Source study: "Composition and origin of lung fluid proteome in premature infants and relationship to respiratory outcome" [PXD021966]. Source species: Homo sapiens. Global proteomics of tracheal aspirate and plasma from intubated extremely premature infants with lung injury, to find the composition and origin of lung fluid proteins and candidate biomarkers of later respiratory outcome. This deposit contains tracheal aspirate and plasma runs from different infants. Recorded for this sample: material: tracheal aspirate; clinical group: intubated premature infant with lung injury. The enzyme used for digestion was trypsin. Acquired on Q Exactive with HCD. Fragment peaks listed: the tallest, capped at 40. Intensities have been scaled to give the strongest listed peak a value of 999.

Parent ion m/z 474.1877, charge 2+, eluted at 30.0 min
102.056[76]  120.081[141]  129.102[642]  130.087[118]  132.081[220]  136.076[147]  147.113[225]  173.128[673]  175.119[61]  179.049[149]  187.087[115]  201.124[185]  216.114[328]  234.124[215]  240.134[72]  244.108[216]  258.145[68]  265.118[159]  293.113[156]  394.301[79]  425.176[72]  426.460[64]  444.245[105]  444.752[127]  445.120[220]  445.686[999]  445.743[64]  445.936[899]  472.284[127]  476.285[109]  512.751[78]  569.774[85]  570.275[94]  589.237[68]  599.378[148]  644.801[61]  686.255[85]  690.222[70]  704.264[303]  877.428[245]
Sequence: GWDAHTTC[+57.0215] - tentative, 55%; something else - tentative, 45%
Measured neutral mass: 946.361 Da
Matched peaks:
ion	m/z
y1	179.049
a2	216.114
b2	244.108
y5	589.237
y6-18	686.255
y6	704.264